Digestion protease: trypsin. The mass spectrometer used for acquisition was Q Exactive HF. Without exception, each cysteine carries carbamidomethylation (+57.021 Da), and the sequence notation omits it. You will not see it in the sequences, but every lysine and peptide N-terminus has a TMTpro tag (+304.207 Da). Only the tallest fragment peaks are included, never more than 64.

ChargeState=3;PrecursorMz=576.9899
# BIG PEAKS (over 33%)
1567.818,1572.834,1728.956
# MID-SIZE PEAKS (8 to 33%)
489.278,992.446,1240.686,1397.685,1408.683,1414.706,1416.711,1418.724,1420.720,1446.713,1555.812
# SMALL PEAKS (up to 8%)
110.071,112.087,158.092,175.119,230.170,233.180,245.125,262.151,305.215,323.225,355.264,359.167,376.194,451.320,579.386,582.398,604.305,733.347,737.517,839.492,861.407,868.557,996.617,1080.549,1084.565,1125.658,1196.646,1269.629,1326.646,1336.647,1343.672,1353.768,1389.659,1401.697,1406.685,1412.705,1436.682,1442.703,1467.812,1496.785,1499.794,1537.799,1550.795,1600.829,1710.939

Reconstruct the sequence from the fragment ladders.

The 3+ precursor ion, m/z 576.9899, has neutral mass 1727.948 Da.

With water plus a proton (19.018) as the starting point, the y ladder from the C-terminus reads:
y1 175.119: +156.101 = R
y2 262.151: +87.032 = S
y3 376.194: +114.043 = N
y4 489.278: +113.084 = L/I
y5 604.305: +115.027 = D
y6 733.347: +129.042 = E
y7 861.407: +128.060 = Q
y8 992.446: +131.039 = M
Step from the final y ion to the whole peptide (MH+): 736.51 = K(+304.21) with the terminal +304.21

b series (read from the N-terminus; start 1.007, a proton):
b1 737.517: +736.510 = K(+304.21) with the terminal +304.21
b2 868.557: +131.040 = M
b3 996.617: +128.060 = Q
b4 1125.658: +129.041 = E
b5 1240.686: +115.028 = D
b6 1353.768: +113.082 = L/I
b7 1467.812: +114.044 = N
Interval from the last b ion to the full peptide (MH+ less H2O): 243.13 = tentatively R + S, order unknown

Matched peptide: KMQEDLNSR. Calculated mass: 1727.949 Da. The masses do not tell L from I, so that choice is not read from the ladders.

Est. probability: 99%
Peaks accounted for:
y1: 175.119
y2: 262.151
y3: 376.194
y4: 489.278
y5: 604.305
y6: 733.347
y7: 861.407
y8: 992.446
b1: 737.517
b2: 868.557
b3: 996.617
b4: 1125.658
b5: 1240.686
b6: 1353.768
b7: 1467.812
y1-NH3: 158.092
y2-NH3: 245.125
y3-NH3: 359.167
precursor: 1728.956
immonium R-NH3: 112.087
intact tag: 305.215